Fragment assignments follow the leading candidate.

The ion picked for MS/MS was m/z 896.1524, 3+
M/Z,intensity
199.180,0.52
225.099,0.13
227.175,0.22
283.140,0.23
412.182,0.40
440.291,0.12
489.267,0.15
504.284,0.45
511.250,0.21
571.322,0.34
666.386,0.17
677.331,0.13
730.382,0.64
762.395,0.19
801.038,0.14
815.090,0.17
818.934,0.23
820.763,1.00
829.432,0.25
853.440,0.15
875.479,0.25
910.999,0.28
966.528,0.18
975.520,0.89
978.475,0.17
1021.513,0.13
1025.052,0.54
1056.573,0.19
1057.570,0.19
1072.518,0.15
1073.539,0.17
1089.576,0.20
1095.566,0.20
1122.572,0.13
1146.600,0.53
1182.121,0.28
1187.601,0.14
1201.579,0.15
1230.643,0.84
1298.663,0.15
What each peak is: 199.180: a2+, 227.175: b2+, 283.140: internal PAN, 412.182: internal PANE, 489.267: y5+, 511.250: internal PANEV, 762.395: y14++, 818.934: y15++, 820.763: y23+++, 875.479: y16++, 910.999: y17++, 975.520: y18++, 1025.052: y19++, 1089.576: y20++, 1146.600: y21++, 1182.121: y22++, 1230.643: y23++
Putative peptide: ILPANEVEALIAEHERLEAVAEAAK, probability 90%
Modified residues: none | Theoretical neutral mass: 2685.4337 Da | Mass error: +0.6 ppm | Share of listed intensity explained: 60% | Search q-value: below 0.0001 | Organism: Nasonia vitripennis | Observed mass: 2685.435 Da
Another precursor seems to contribute: TTGLEHLTLEQM(ox)LEDNLPEPM(ox)LK, charge 3, m/z 895.44; its peaks: 504.284: y4+, 730.382: y6+, 853.440: b8+, 966.528: b9+, 1095.566: b10+, 1201.579: y10+

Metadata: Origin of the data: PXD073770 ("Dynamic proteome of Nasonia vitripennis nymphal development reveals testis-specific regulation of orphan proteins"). Source organism: Nasonia vitripennis. Proteolysis: trypsin. Spectra from Q Exactive HF.